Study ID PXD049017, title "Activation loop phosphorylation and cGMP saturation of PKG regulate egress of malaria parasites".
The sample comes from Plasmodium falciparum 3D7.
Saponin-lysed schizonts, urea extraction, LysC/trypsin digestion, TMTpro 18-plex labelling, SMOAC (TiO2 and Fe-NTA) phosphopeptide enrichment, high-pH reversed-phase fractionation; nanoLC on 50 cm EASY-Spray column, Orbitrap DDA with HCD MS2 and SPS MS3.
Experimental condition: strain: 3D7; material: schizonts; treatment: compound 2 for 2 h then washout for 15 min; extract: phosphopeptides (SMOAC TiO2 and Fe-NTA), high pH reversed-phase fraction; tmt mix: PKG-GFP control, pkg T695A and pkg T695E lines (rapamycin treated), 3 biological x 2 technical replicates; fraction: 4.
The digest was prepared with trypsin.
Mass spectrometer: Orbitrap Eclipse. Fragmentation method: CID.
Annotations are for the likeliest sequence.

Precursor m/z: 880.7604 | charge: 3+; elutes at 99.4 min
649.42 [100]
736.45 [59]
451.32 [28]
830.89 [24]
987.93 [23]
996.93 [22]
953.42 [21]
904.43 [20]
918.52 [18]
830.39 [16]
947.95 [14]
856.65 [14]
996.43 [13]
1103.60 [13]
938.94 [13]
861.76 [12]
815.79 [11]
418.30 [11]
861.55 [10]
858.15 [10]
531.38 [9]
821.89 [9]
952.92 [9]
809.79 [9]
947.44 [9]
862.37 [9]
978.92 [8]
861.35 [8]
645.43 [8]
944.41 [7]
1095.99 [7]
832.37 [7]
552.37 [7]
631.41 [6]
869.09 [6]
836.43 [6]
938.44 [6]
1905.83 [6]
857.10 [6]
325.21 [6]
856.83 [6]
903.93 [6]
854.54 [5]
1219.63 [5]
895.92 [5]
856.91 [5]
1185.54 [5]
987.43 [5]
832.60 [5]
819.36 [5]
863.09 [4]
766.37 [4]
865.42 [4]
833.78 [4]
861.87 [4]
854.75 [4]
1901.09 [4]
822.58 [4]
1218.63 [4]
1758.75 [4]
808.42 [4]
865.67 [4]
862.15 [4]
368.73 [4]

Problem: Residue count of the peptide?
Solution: The peptide has 18 residues.

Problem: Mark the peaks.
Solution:
- 325.21: y3^2+
- 368.73: y4^2+
- 418.30: b1
- 451.32: y1
- 531.38: b2
- 552.37: y2
- 631.41: y3-H2O
- 645.43: b3
- 649.42: y3
- 736.45: y4
- 918.52: b6
- 1103.60: b8
- 1218.63: b9
- 1219.63: b9 M+1

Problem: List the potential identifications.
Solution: [+304.2071]-LLNSDAGQDS[+79.9663]ENEFSPTK[+304.2071] [99%]